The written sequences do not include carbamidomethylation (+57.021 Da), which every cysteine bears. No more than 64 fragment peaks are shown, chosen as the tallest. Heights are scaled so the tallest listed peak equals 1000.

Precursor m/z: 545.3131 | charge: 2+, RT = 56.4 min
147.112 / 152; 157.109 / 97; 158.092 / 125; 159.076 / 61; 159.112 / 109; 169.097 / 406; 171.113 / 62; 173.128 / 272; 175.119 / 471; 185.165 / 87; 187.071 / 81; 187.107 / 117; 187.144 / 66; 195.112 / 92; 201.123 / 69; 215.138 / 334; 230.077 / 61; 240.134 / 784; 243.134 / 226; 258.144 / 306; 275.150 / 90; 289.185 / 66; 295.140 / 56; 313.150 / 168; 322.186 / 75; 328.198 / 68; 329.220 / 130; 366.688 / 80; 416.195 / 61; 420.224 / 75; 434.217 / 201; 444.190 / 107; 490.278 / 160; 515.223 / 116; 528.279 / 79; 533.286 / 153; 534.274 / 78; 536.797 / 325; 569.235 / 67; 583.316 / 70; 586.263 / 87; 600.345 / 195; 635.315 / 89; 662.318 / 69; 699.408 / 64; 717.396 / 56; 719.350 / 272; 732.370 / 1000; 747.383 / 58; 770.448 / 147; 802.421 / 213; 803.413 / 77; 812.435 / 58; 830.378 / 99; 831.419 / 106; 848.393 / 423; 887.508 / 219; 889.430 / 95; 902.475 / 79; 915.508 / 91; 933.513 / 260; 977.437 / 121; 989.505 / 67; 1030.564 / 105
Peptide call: RYAVPSAGLR, 0.99
Modified residues: none | Chemical formula: C48H80N16O13 | Theoretical neutral mass: 1088.6091 Da | Mass error: +2.4 ppm | Cleavages seen: 6 of 9 | Species: Homo sapiens | Observed mass: 1088.612 Da
Matched peaks: y1 = 175.12, precursor-NH3++ = 536.80, y9 = 933.51, a9 = 887.51, b8 = 802.42, y6 = 600.35, int PSAG = 313.15, b4 = 490.28, y8 = 770.45, y1-NH3 = 158.09, y1-H2O = 157.11, b9 = 915.51, y6-NH3 = 583.32, y3-NH3 = 328.20, y7 = 699.41

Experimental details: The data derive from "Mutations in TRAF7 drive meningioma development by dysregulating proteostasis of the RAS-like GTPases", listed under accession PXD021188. The material is from Homo sapiens. The study asks how loss of the E3 ubiquitin ligase TRAF7, mutated in meningioma, rewires the proteome of primary meningeal cells. These shotgun proteome runs likely compare TRAF7 knockdown (shTRAF7) with GFP control knockdown (shGFP), in triplicate. The proteins were cleaved with trypsin. Acquisition was done on Q Exactive HF.